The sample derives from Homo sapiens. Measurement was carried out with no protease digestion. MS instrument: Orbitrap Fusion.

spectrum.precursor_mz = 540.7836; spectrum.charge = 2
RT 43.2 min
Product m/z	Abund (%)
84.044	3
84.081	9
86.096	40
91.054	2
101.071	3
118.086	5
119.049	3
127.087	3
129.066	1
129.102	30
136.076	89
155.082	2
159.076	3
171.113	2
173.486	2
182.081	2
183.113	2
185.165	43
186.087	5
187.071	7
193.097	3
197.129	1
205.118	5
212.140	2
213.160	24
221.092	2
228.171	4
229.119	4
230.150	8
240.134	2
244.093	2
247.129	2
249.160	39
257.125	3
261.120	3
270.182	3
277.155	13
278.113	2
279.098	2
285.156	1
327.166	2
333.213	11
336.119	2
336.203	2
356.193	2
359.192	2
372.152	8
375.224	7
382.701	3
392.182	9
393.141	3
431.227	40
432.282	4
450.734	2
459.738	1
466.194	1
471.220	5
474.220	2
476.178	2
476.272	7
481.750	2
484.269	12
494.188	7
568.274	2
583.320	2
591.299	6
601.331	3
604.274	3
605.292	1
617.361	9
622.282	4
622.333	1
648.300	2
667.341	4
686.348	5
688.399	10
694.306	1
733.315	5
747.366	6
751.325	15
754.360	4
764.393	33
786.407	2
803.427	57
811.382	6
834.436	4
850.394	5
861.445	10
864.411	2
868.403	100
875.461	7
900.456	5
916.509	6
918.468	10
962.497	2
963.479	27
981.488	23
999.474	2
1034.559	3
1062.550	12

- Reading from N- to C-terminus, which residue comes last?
  V = valine.

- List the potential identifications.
  VLGGYDTKEV - secure

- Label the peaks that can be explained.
  m/z 118.09: y1
m/z 247.13: y2
m/z 375.22: y3
m/z 476.27: y4
m/z 591.30: y5
m/z 754.36: y6
m/z 811.38: y7
m/z 868.40: y8
m/z 981.49: y9
m/z 213.16: b2
m/z 270.18: b3
m/z 605.29: b6
m/z 834.44: b8
m/z 963.48: b9
m/z 229.12: y2-H2O
m/z 850.39: y8-H2O
m/z 185.17: a2
m/z 171.11: int(LG)
m/z 193.10: int(GY-CO)
m/z 212.14: int(TK-H2O)
m/z 221.09: int(GY)
m/z 230.15: int(TK)
m/z 278.11: int(GGY)
m/z 279.10: int(YD)
m/z 336.12: int(GYD)
m/z 359.19: int(TKE)
m/z 393.14: int(GGYD)
m/z 474.22: int(DTKE)
m/z 84.04: E-H2O immonium
m/z 84.08: K-NH3 immonium
m/z 86.10: L/I immonium
m/z 136.08: Y immonium
Probably co-isolated: YLDAGQVKSV (2+), giving y2 205.12, b2 277.16, y3 333.21, b3 392.18, y4 432.28, y6 617.36, b6 648.30, y7 688.40, b7 747.37, y8 803.43, b8 875.46, y9 916.51, b9 962.50